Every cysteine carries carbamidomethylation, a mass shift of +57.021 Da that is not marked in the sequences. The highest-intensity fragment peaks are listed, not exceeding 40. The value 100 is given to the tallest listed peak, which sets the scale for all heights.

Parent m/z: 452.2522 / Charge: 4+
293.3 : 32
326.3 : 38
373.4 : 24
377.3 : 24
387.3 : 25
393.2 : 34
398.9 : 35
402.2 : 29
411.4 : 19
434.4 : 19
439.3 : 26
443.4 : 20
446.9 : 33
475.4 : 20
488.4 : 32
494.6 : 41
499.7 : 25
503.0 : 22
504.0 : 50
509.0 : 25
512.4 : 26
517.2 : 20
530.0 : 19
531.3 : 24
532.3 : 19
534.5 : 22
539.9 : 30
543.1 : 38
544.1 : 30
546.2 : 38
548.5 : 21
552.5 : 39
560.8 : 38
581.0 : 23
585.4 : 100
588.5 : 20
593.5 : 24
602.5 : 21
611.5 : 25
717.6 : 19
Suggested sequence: GLEHRGKLDNTPDLIK
Probability: 99%
Modifications: none
Precursor mass error: +0.1 ppm
Matched intensity: 33%
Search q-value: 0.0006
Order taken from the database: G1-L2, E3-R5, G6-D9, L14-K16
Matched peaks: 373.4 is y3+, 488.4 is y4+, 585.4 is y5+, 293.3 is y5++, 546.2 is y14+++, 593.5 is b5+, 504.0 is b9++, 560.8 is b10++, 611.5 is b11++, 717.6 is b13++

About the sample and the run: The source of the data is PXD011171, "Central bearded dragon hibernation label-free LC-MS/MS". Material from Pogona vitticeps was analysed. Cleaved with trypsin. Spectra were acquired on Orbitrap Fusion Lumos. Low-resolution MS/MS; allow 0.5 m/z on fragment masses.